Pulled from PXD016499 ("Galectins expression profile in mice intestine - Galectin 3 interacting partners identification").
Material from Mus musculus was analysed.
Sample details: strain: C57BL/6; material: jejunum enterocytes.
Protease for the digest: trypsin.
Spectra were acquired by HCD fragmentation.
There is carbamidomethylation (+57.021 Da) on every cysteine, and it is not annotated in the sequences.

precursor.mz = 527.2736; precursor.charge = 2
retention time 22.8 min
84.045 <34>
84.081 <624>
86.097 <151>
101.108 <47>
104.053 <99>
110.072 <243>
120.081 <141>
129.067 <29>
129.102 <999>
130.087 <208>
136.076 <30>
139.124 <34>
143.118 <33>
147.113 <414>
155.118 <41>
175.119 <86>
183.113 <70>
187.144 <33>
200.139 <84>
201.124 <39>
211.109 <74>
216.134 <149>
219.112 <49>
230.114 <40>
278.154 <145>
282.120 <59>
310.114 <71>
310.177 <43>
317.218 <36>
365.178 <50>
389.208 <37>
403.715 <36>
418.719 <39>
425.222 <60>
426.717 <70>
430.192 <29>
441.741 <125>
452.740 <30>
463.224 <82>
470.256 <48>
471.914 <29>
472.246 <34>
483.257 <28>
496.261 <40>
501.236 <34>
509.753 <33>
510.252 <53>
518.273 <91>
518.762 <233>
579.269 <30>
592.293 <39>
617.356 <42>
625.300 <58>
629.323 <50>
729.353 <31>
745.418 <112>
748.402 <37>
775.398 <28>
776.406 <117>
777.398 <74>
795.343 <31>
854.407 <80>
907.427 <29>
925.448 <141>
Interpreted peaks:
* 84.05 = imm. E-H2O
* 84.08 = imm. K-NH3
* 101.11 = a1
* 104.05 = imm. M
* 120.08 = imm. F
* 129.10 = y1-H2O
* 130.09 = y1-NH3
* 147.11 = y1
* 183.11 = b2-NH3
* 200.14 = b2
* 278.15 = y2
* 425.22 = y3
* 430.19 = internal ATQE
* 463.22 = y8^2
* 496.26 = y4
* 518.27 = prec-H2O^2
* 518.76 = prec-NH3^2
* 625.30 = y5
* 629.32 = b6
* 854.41 = y7
* 907.43 = b8
* 925.45 = y8
Ranked matches:
- KATQEAFMK (confidence 99%)
Elemental formula: C46H76N12O14S
Calculated mass: 1052.5325 Da
Mass error: +0.2 ppm
Backbone bonds with an ion: 7 of 8
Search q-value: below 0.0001
Source protein: Fructose-bisphosphate aldolase B (Aldob, Q91Y97)
Organism: Mus musculus
Observed mass: 1052.533 Da